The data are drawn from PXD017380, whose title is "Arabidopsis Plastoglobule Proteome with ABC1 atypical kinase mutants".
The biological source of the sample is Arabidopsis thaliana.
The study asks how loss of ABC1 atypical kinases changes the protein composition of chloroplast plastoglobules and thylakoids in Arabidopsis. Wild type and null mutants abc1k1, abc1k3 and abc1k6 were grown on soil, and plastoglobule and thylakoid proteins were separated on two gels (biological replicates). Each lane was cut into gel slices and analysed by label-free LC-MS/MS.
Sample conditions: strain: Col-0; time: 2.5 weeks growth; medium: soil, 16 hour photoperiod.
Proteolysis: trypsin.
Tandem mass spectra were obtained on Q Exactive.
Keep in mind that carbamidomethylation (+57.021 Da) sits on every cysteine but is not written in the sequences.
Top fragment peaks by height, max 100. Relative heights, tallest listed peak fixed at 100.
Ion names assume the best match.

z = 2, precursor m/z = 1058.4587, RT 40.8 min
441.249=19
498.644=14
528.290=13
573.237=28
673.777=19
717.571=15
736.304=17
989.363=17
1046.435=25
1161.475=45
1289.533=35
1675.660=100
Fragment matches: 441.249 (y3), 573.237 (b4), 673.777 (b10^2), 736.304 (b5), 1046.435 (b7), 1161.475 (b8), 1289.533 (b9), 1675.660 (b13)
Peptide matches: {"DRWDYFYDQGAEEFFK": "90%"}
Molecular formula: C100H126N22O30; Calculated mass: 2114.9010 Da; Precursor error: +0.9 ppm; Intensity explained: 83%; Measured neutral mass: 2114.903 Da; Stretches of unproven order: D1-D4, F6-Y7, A11-E13, F14-K16